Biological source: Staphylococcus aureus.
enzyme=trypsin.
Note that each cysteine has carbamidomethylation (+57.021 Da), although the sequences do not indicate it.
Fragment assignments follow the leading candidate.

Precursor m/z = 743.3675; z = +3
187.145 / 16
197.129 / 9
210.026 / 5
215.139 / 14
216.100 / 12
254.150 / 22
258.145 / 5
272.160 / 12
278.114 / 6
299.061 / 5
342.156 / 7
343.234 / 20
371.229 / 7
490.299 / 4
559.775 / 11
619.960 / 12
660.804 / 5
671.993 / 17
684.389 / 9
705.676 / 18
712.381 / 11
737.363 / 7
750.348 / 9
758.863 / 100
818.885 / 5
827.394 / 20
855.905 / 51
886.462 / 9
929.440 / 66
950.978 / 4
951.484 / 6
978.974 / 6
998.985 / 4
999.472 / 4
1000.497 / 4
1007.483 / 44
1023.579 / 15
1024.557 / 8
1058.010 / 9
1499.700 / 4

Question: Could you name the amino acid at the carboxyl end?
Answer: Arginine (R)

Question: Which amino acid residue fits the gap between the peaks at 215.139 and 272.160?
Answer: A difference of 57.021 is observed; it matches glycine (G), residue mass 57.021.

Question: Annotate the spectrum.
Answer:
m/z 187.145: a2
m/z 197.129: b2-H2O
m/z 215.139: b2
m/z 254.150: b3-H2O
m/z 258.145: int. TGV
m/z 272.160: b3
m/z 342.156: int. FGH
m/z 343.234: a4
m/z 371.229: b4
m/z 559.775: y10^2
m/z 660.804: y12^2
m/z 671.993: y19^3
m/z 684.389: a7
m/z 705.676: y20^3
m/z 712.381: b7
m/z 737.363: precursor-H2O^3
m/z 750.348: y14-NH3^2
m/z 758.863: y14^2
m/z 818.885: y15-NH3^2
m/z 827.394: y15^2
m/z 855.905: y16^2
m/z 929.440: y17^2
m/z 978.974: b19^2
m/z 1007.483: y19^2
m/z 1058.010: y20^2
m/z 1499.700: y14-NH3

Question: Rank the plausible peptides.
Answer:
* LTGVFGHPVSDRENSMTAGPR [0.99]